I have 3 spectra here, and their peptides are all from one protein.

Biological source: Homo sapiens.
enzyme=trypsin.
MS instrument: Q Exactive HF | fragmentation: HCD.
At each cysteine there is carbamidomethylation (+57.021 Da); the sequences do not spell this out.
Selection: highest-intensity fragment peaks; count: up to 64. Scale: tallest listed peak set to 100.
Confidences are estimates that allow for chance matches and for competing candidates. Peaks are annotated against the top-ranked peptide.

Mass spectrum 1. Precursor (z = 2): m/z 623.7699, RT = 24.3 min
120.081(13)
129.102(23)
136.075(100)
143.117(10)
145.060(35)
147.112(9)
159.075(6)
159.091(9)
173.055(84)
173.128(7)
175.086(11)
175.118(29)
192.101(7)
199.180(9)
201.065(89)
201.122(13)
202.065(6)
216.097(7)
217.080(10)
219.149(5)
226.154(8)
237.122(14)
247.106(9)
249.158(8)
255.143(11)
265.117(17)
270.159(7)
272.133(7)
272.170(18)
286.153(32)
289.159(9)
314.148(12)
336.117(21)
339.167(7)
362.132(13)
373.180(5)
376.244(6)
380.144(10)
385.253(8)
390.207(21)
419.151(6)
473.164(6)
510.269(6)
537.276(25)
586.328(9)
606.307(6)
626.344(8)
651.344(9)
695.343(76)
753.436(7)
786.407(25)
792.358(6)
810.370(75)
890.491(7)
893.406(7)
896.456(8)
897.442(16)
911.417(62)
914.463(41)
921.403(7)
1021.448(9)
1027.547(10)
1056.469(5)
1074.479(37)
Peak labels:
  120.081 imm(F)
  136.075 imm(Y)
  145.060 a1
  159.075 internal AS
  173.055 b1
  175.118 y1
  216.097 internal TN
  217.080 internal TD
  237.122 internal YT-CO
  247.106 internal YT-H2O
  265.117 internal YT
  272.133 y2-NH3
  289.159 y2
  336.117 b2
  339.167 y6-H2O^2
  362.132 internal YTD-H2O
  373.180 y3-NH3
  380.144 internal YTD
  390.207 y3
  419.151 b3-H2O
  537.276 y4
  695.343 y6
  792.358 y7-H2O
  810.370 y7
  893.406 y8-H2O
  911.417 y8
  1056.469 y9-H2O
  1074.479 y9
Possible identities:
#1 [+43.0058]-EYTDASFTNR (probable)

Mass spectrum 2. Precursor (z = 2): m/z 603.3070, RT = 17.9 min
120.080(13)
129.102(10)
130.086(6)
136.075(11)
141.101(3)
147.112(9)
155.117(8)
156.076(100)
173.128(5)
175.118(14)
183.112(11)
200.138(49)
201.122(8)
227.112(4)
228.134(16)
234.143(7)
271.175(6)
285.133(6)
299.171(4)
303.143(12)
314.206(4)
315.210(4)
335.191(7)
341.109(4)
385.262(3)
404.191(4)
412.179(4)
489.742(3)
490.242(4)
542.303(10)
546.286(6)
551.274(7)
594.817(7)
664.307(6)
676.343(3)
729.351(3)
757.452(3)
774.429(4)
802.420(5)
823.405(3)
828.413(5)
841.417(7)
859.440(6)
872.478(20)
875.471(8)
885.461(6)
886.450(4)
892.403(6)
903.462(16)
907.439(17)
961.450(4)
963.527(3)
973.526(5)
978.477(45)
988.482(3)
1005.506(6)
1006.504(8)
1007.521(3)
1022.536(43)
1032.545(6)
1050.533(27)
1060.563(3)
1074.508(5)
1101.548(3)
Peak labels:
  120.080 imm(F)
  136.075 imm(Y)
  156.076 y1
  200.138 a2
  228.134 b2
  271.175 a3
  285.133 y2-H2O
  299.171 b3
  303.143 y2
  404.191 y3
  489.742 y8^2
  542.303 b5
  546.286 y9^2
  664.307 y5
  802.420 b7
  875.471 a8
  885.461 b8-H2O
  903.462 b8
  907.439 y7
  961.450 y8-NH3
  978.477 y8
  1022.536 a9
  1050.533 b9
Possible identities:
#1 NLASRPYTFH (confident)

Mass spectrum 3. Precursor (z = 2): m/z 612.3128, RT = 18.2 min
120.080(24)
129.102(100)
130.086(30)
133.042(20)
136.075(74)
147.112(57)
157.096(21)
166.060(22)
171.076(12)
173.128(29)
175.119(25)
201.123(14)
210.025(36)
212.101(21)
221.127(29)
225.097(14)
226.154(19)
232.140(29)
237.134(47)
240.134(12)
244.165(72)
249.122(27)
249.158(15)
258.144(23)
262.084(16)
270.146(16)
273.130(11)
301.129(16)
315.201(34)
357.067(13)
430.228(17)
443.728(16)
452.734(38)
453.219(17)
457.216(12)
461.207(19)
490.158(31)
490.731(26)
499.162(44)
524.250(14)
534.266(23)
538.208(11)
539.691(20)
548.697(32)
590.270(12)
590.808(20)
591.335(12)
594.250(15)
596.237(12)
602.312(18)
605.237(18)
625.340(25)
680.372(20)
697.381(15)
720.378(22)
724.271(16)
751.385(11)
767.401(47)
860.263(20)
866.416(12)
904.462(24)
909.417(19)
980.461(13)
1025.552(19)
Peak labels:
  129.102 a1
  130.086 y1-NH3
  136.075 imm(Y)
  147.112 y1
  157.096 b1
  225.097 internal HS
  226.154 y2-H2O
  244.165 y2
  301.129 internal YH
  315.201 y3
  430.228 y4
  443.728 y8-H2O^2
  452.734 y8^2
  457.216 b3
  490.731 b8^2
  534.266 y9^2
  680.372 y6
  767.401 y7
  904.462 y8
  909.417 b7
  980.461 b8
Possible identities:
#1 [+43.0058]-IYHSHIDAPK (probable)

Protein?
Ceruloplasmin (CP, P00450).

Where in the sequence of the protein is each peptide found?
NLASRPYTFH (111-120), IYHSHIDAPK (178-187), EYTDASFTNR (427-436).

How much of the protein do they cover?
30 of 1065 amino acid residues (3%).